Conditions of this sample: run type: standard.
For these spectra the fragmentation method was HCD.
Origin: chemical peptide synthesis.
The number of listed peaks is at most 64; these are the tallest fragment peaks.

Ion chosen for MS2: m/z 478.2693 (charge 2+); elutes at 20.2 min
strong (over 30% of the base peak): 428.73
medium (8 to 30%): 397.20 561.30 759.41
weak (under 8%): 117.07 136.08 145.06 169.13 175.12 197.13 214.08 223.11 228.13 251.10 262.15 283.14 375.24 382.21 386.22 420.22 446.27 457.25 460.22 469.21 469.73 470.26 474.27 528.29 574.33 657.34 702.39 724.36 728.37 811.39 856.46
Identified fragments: y1 +R = 175.12, y2 +S = 262.15, y3 +L = 375.24, y4 +A = 446.27, y5 +Q = 574.33, y6 +Q = 702.39, y7 +G = 759.41, y8 +P = 856.46, y8 2+ = 428.73, b2 +VP = 197.13, b4 +GQ = 382.21, y8-NH3 2+ = 420.22, a2 = 169.13, int(PGQ) = 283.14
Possible sequences: {"VPGQQALSR": "99%"}
Calculated mass: 954.5247 Da
Backbone bonds with an ion: 8 of 8
Precursor neutral mass: 954.524 Da